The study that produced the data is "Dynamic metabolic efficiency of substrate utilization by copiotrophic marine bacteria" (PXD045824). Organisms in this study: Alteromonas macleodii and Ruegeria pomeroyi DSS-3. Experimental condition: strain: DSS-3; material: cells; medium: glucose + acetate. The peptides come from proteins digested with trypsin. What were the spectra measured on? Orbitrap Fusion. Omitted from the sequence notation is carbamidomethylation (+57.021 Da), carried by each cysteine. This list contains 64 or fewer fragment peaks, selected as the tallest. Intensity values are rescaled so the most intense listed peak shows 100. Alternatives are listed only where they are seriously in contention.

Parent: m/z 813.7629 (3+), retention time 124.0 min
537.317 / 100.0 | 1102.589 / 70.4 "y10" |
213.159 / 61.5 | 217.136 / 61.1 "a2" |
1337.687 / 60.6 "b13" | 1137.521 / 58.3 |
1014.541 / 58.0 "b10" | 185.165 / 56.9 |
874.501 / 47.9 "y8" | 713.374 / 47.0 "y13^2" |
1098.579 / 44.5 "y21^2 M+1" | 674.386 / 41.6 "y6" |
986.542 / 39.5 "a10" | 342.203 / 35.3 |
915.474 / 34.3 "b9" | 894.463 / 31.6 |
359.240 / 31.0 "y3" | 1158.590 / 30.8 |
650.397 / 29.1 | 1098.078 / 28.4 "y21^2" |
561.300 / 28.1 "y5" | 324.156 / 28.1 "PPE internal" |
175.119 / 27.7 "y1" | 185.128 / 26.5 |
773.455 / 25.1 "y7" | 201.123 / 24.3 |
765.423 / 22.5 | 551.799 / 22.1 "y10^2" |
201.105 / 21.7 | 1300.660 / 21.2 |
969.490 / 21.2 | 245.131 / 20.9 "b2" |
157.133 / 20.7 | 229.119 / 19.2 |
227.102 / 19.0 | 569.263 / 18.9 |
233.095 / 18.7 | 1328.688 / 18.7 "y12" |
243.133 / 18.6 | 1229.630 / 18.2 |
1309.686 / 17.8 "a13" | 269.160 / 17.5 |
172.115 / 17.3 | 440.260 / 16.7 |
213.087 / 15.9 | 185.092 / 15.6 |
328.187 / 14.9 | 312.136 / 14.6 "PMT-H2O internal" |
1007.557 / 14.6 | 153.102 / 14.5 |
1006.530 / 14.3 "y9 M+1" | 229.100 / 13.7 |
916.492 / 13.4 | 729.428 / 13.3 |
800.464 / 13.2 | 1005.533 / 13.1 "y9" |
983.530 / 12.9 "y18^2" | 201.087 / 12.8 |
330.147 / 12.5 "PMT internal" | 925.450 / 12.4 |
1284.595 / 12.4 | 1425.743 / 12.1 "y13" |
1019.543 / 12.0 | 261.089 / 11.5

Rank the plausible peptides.
MLSAAGIRDVPPEPMTVLSDLAR, 0.99

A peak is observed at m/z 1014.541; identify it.
The peak at m/z 1014.541 belongs to b10, i.e. the first 10 residues (MLSAAGIRDV), charge 1+.